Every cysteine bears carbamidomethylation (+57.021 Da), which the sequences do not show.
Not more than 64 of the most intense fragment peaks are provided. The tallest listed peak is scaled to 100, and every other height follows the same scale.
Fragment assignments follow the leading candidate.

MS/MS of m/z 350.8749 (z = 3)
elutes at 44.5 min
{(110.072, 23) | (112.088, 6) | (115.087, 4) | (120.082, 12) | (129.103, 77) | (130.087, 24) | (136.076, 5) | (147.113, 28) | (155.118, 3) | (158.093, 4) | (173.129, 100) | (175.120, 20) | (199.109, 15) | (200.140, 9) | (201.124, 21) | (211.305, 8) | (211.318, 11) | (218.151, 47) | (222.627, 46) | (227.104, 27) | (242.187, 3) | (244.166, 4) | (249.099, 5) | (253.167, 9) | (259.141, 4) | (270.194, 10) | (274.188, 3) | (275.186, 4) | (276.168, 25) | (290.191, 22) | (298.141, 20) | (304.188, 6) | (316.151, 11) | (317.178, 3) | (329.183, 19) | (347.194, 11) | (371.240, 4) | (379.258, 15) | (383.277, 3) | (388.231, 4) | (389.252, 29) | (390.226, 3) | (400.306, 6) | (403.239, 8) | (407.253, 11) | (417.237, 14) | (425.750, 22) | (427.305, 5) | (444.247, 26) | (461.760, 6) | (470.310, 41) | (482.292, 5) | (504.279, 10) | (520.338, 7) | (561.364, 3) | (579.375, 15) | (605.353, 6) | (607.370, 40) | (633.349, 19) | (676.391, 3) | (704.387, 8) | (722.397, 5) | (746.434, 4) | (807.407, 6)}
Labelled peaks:
m/z 147.11: y1+ +K
m/z 218.15: y2+ +A
m/z 347.19: y3+ +E
m/z 444.25: y4+ +P
m/z 222.63: y4++
m/z 425.75: y7++ +LRH
m/z 482.29: y8++ +L
m/z 201.12: b2+ +SL
m/z 470.31: b4+ +LR
m/z 607.37: b5+ +H
m/z 304.19: b5++
m/z 417.24: b7++ +PE
m/z 129.10: y1-H2O+
m/z 130.09: y1-NH3+
m/z 200.14: y2-H2O+
m/z 329.18: y3-H2O+
m/z 173.13: a2+
m/z 579.38: a5+
m/z 199.11: internal PE-CO
m/z 227.10: internal PE
m/z 270.19: internal LR
m/z 298.14: internal PEA
m/z 383.28: internal LLR
m/z 407.25: internal LRH
m/z 520.34: internal LLRH
m/z 110.07: immonium H
m/z 112.09: immonium R-NH3
Candidate: SLLRHPEAK
Conf.: 99%
Modified residues: none; Elemental formula: C46H79N15O13; Calculated monoisotopic mass: 1049.5982 Da; Cleavages seen: 7 of 8; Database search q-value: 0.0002; Protein match: 2-oxoglutarate dehydrogenase, mitochondrial (Ogdh1, A8JNU6); Location: 853-861; Species: Drosophila melanogaster

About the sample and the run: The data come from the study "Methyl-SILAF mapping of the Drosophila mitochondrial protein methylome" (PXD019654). Species sampled: Drosophila melanogaster. Digestion protease: trypsin. MS/MS fragmentation: HCD.